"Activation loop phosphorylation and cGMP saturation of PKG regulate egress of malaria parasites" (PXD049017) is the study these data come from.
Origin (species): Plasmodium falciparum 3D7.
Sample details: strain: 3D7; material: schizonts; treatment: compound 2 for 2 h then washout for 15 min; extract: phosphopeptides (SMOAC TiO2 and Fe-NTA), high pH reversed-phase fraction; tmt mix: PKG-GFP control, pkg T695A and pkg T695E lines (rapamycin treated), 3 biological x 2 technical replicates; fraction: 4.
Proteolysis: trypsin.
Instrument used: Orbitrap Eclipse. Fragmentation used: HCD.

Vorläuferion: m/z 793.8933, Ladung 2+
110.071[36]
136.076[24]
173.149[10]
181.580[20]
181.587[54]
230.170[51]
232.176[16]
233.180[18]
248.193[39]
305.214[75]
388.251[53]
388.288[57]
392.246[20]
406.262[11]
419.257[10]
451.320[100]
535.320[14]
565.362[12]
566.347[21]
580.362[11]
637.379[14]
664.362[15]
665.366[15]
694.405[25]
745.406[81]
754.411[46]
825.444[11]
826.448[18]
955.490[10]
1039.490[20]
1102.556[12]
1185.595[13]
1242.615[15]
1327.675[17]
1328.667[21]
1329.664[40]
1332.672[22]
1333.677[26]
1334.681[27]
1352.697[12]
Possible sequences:
#1 [TMTpro]-T[Phospho]FEMGADK[TMTpro], probable
#2 [TMTpro]-FT[Phospho]EMNEK[TMTpro], unlikely
More than one sequence is compatible with the scan.
Chemical formula: C54[13C]14H110N11[15N]4O23PS; Precursor mass error: +0.8 ppm; Explained intensity: 25%; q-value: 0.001; Source protein: Large ribosomal subunit protein eL42 (RPL44, O97231); Protein positions: 89-96; Protein's organism: Plasmodium falciparum; Observed mass: 1585.772 Da; Order not fixed by the main ion series: T1-E3
Identified fragments (first sequence):
ion	m/z
y1	451.320
y2	566.347
y3	637.379
y4	694.405
y5	825.444
b2-H3PO4	535.320
b3-H3PO4	664.362
tag ion	305.214